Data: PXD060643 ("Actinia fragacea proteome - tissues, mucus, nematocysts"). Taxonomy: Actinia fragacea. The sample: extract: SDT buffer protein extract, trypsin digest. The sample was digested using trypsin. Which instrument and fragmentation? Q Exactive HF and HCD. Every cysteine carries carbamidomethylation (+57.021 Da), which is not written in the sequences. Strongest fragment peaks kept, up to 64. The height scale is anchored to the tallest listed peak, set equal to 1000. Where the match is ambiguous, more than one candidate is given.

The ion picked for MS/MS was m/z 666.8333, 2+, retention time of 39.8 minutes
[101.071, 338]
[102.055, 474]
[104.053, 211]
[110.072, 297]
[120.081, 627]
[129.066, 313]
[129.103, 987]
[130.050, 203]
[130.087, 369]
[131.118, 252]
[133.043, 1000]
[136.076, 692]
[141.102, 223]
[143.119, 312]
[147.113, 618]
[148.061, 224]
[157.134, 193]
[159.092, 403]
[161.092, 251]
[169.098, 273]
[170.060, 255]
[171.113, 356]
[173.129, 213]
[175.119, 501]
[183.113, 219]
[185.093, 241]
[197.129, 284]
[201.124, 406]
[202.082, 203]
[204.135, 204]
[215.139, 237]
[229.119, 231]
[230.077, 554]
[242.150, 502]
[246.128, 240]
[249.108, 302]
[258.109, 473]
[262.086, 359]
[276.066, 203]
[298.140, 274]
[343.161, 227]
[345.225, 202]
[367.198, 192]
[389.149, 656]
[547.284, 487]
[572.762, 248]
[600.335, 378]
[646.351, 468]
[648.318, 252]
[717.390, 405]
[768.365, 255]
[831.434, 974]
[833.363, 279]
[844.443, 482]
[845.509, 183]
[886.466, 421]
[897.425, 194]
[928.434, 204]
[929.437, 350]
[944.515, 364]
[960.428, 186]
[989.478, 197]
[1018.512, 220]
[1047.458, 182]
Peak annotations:
175.119,y1
345.225,y3
547.284,y5
646.351,y6
717.390,y7
831.434,y8
944.515,y9
229.119,b2
389.149,b3
768.365,b7-H2O
201.124,a2
133.043,immonium C(cam)
Best candidate: LDCINAVSDVAR
Match probability: 0.99
Mods: only the fixed ones
Elemental formula: C54H93N17O20S
Calculated monoisotopic mass: 1331.6503 Da
Precursor mass error: +1.3 ppm
Explained intensity: 26%
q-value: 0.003
Protein: Endothelin-converting enzyme 1-like (LOC116288204, A0A6P8HDV5)
Residues: 77-88